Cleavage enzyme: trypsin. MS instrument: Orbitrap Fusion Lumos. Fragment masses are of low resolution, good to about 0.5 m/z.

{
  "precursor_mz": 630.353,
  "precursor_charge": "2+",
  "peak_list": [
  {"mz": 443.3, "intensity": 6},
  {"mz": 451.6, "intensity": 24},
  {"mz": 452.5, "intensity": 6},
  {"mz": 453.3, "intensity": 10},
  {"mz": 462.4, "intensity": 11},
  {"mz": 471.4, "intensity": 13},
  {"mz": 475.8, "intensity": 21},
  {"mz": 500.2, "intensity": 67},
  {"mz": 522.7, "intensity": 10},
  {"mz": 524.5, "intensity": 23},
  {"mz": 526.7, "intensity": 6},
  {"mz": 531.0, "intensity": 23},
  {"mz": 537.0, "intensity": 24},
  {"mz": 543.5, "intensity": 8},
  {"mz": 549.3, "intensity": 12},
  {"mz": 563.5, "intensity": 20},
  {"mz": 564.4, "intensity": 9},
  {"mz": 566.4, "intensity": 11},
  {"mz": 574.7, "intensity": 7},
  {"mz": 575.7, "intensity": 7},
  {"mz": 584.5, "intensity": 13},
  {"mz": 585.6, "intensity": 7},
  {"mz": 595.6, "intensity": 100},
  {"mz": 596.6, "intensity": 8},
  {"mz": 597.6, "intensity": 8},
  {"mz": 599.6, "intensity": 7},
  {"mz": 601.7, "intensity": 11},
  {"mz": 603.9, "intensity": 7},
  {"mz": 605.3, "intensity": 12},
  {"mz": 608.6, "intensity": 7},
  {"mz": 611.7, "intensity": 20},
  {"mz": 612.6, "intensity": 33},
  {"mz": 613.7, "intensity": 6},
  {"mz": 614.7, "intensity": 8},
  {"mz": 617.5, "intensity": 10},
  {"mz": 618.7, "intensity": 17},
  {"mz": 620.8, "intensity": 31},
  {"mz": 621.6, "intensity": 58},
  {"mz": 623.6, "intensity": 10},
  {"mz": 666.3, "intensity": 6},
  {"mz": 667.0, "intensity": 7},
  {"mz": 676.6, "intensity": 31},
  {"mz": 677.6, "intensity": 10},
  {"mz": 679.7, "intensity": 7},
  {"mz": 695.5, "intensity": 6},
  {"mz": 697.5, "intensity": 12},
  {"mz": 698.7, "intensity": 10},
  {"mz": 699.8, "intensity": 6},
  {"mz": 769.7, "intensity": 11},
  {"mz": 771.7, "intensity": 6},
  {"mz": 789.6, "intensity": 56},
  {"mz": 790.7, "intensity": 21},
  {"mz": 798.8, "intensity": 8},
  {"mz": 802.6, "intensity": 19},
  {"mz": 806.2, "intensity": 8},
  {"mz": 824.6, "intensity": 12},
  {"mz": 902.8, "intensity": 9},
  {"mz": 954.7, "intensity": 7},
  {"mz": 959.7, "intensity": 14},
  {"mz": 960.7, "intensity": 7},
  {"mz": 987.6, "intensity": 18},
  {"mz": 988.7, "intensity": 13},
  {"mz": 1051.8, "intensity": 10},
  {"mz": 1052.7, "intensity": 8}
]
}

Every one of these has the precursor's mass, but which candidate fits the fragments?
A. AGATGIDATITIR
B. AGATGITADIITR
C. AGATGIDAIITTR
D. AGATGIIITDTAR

Option D. b and y ions matched: 8 for A, 8 for B, 8 for C and 13 for D.

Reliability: 99%
Fragment assignments: 453.3 b6-H2O, 462.4 y4, 471.4 b6, 531.0 y10++, 563.5 y5, 564.4 y5 M+1, 566.4 b7-H2O or y11++, 584.5 b7, 621.6 prec-H2O++, 676.6 y6, 677.6 y6 M+1, 679.7 b8-H2O, 697.5 b8, 789.6 y7, 790.7 y7 M+1, 902.8 y8, 959.7 y9, 960.7 y9 M+1